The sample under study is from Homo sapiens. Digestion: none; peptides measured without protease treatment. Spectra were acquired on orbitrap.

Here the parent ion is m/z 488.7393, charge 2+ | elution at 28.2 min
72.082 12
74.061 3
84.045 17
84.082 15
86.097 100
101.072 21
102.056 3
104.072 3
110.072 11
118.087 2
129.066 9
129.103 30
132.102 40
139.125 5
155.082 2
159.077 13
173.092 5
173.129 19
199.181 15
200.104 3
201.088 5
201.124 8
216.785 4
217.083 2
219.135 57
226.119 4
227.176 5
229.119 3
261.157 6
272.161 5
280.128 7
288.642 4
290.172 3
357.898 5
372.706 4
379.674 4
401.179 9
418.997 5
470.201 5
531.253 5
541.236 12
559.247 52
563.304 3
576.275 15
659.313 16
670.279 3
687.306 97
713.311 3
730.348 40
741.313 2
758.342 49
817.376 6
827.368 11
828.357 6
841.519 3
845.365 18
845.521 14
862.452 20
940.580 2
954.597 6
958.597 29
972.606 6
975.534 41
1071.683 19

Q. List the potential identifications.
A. REDSAQASI (confidence 99%)

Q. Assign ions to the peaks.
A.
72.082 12 none
74.061 3 none
84.045 17 imm E-H2O
84.082 15 none
86.097 100 imm L/I
101.072 21 imm Q
102.056 3 imm E
104.072 3 none
110.072 11 none
118.087 2 none
129.066 9 none
129.103 30 none
132.102 40 y1+
139.125 5 none
155.082 2 none
159.077 13 int SA
173.092 5 none
173.129 19 none
199.181 15 none
200.104 3 int AQ
201.088 5 none
201.124 8 y2-H2O+
216.785 4 none
217.083 2 none
219.135 57 y2+
226.119 4 none
227.176 5 none
229.119 3 none
261.157 6 none
272.161 5 y3-H2O+
280.128 7 b5++
288.642 4 none
290.172 3 y3+
357.898 5 none
372.706 4 none
379.674 4 b7++
401.179 9 b3+
418.997 5 none
470.201 5 b4-H2O+
531.253 5 a5+
541.236 12 b5-H2O+
559.247 52 b5+
563.304 3 none
576.275 15 none
659.313 16 a6+
670.279 3 b6-NH3+
687.306 97 b6+
713.311 3 none
730.348 40 a7+
741.313 2 b7-NH3+
758.342 49 b7+
817.376 6 none
827.368 11 b8-H2O+
828.357 6 b8-NH3+
841.519 3 none
845.365 18 none
845.521 14 none
862.452 20 none
940.580 2 none
954.597 6 none
958.597 29 none
972.606 6 none
975.534 41 none
1071.683 19 none

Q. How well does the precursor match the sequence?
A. Error +2.0 ppm vs. calculated m/z 488.7383.

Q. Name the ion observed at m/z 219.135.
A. m/z 219.135 is identified as y2+, representing the last 2 residues (SI), charge 1+.

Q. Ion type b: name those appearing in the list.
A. b3, b5, b6 and b7.

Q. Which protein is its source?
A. Neuropilin and tolloid-like protein 2 (NETO2, Q8NC67), residues 513 to 521.